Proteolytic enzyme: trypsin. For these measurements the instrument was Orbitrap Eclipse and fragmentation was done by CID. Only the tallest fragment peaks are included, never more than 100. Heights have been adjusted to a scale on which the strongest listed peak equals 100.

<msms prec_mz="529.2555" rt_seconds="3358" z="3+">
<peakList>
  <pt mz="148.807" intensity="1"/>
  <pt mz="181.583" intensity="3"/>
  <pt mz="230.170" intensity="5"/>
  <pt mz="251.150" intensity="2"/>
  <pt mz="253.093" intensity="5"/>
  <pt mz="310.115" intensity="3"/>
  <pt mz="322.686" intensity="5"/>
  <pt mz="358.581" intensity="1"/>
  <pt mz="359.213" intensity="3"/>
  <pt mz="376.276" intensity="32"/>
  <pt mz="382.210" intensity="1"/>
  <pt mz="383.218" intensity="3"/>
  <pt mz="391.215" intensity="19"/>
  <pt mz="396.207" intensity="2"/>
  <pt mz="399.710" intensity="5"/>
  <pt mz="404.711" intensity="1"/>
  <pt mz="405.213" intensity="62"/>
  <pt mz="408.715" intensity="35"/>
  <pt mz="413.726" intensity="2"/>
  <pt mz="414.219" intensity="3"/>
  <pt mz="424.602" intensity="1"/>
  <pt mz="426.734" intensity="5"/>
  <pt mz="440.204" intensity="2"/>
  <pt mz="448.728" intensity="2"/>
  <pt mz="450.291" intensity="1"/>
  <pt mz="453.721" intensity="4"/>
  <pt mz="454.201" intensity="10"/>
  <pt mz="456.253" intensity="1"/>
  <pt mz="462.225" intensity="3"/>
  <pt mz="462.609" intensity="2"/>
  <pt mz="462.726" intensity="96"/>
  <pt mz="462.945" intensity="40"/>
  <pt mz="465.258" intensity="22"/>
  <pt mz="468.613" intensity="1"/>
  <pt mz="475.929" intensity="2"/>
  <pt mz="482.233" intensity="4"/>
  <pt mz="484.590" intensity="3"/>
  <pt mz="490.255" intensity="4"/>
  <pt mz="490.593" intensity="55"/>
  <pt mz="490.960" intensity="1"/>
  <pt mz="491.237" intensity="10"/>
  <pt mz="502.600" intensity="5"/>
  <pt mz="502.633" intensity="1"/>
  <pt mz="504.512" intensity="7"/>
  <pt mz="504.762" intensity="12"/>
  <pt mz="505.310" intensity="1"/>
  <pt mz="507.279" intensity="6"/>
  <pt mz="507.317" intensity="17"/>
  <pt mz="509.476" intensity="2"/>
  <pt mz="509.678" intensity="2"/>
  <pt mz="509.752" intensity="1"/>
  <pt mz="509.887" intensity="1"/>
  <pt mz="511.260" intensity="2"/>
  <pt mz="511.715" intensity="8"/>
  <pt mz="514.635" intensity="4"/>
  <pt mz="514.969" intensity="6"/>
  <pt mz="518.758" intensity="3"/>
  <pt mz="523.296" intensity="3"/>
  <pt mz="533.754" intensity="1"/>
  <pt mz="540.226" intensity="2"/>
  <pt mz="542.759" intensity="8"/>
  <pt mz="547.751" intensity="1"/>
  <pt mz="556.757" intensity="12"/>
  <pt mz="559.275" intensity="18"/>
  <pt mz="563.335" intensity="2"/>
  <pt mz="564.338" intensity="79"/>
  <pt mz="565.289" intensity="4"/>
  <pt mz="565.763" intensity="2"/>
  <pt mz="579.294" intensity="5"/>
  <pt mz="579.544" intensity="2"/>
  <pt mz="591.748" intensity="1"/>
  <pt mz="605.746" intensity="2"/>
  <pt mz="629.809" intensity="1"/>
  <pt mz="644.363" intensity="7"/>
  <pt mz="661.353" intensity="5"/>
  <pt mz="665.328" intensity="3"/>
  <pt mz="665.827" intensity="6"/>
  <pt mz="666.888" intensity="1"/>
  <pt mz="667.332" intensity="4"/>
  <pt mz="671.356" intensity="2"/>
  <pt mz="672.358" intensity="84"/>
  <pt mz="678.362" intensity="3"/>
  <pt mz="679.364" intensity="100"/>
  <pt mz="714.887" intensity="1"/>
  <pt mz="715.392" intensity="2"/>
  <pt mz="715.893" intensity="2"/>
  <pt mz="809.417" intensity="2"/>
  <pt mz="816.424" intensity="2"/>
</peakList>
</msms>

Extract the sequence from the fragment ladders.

Given a precursor m/z of 529.2555 and a charge of 3+, the neutral mass equals 1584.745 Da.

With water plus a proton (19.018) as the starting point, the y ladder from the C-terminus reads:
y1 376.276: +357.258 = K(+229.16)
y2 507.317: +131.041 = M
y3 564.338: +57.021 = G
y4 679.364: +115.026 = D
y5 816.424: +137.060 = H
Last y -> MH+ (whole peptide): 769.33 = an unread stretch

Reading the b ions from the N-terminus, with a proton (1.007) as the start:
b1 359.213: +358.206 = E with the terminal +229.16
b2 490.255: +131.042 = M

b 490.255 plus y 816.424 differs from the neutral mass plus two protons by 280.08 = an unread stretch

Partial sequence: (+229.16)-EM(280.08 Da)HDGMK(+229.16).

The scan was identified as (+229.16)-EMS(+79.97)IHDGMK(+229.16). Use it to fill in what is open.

S(+79.97)I accounts for the 280.08 gap (calc. 280.082).
Peptide mass: 1584.745 Da (calculated).

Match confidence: very strong
Ion assignments:
ion	m/z
y4	679.36
b6-H3PO4++	462.73
b4-H3PO4	672.36
y3	564.34
b5-H3PO4++	405.21
y5++	408.72
y1	376.28
y6++	465.26
b3-H3PO4	559.28
y2	507.32
b8-H3PO4++	556.76
b7-H3PO4++	491.24
b5++	454.20
b6++	511.72
int HD	253.09
y4-H2O	661.35
whole tag	230.17
y5-H2O++	399.71
b2	490.26
y8-H3PO4++	565.29
b1	359.21
int HDG	310.12
b8++	605.75
b7++	540.23
b5-H3PO4	809.42
y5	816.42
int IH	251.15
y6-H2O++	456.25